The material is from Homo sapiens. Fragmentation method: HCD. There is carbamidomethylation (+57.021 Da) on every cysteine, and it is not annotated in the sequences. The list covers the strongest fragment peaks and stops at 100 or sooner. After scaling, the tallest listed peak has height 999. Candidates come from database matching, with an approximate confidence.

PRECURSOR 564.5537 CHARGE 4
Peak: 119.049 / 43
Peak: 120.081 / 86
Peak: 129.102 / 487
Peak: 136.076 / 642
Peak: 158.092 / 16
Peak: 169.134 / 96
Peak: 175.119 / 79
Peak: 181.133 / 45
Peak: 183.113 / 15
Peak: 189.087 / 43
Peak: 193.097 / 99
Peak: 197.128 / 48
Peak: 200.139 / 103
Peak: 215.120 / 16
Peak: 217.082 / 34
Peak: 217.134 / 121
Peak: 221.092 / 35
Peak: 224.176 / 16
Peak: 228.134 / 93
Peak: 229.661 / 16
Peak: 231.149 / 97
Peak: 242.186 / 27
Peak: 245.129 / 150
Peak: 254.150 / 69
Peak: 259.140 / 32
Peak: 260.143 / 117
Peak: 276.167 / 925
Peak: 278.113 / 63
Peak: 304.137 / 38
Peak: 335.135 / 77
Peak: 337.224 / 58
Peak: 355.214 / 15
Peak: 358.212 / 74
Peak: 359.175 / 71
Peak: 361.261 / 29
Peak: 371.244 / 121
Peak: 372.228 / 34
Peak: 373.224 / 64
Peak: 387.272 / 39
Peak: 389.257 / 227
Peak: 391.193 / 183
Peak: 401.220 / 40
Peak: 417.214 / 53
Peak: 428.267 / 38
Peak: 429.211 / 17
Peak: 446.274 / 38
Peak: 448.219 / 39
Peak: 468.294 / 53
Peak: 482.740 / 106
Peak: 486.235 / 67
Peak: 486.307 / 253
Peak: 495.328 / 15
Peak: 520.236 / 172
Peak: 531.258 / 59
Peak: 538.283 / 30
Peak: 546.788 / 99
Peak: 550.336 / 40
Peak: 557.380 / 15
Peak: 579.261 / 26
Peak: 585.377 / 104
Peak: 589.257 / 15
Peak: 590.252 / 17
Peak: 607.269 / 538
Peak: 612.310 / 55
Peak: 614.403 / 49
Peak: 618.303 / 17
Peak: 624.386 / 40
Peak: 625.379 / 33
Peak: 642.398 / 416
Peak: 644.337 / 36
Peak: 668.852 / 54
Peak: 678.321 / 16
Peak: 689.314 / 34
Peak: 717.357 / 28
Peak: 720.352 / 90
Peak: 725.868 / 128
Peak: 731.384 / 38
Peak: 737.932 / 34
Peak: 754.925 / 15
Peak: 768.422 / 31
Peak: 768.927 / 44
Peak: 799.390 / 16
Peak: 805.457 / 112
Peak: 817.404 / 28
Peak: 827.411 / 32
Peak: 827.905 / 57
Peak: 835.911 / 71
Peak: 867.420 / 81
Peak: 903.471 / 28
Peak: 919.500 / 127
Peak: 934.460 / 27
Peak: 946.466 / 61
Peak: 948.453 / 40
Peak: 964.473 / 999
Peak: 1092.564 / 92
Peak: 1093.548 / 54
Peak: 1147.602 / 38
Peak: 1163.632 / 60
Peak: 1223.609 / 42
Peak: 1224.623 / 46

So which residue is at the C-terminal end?
That is arginine (R).

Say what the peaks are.
175.119: y1 +R
276.167: y2 +T
391.193: y3 +D
520.236: y4 +E
607.269: y5 +S
304.137: y5^2+
720.352: y6 +L
867.420: y7 +F
964.473: y8 +P
482.740: y8^2+
1092.564: y9 +K
546.788: y9^2+
1223.609: y10 +M
612.310: y10^2+
668.852: y11^2+ +L
725.868: y12^2+ +N
835.911: y14^2+ +GY
242.186: b2 +KL
389.257: b3 +F
486.307: b4 +P
585.377: b5 +V
642.398: b6 +G
805.457: b7 +Y
919.500: b8 +N
1163.632: b10 +LM
768.422: b13^2+ +KPF
158.092: y1-NH3
259.140: y2-NH3
589.257: y5-H2O
946.466: y8-H2O
717.357: y12-NH3^2+
224.176: b2-H2O
371.244: b3-H2O
372.228: b3-NH3
468.294: b4-H2O
624.386: b6-H2O
361.261: a3
557.380: a5
614.403: a6
169.134: PV-CO internal
189.087: SE-CO internal
193.097: GY-CO internal
197.128: PV internal
200.139: NL-CO internal
217.082: SE internal
217.134: FP-CO internal
221.092: GY internal
228.134: NL internal
245.129: FP internal
254.150: PVG internal
260.143: MK internal
278.113: YN internal
335.135: GYN internal
358.212: LFP internal
359.175: NLM internal
373.224: LMK internal
401.220: FPVG internal
417.214: PVGY internal
448.219: GYNL internal
531.258: PVGYN internal
644.337: PVGYNL internal
689.314: PFLSED internal
120.081: F immonium
136.076: Y immonium
768.927: b13^2+ iso1

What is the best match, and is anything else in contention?
1. KLFPVGYNLMKPFLSEDTR: 99%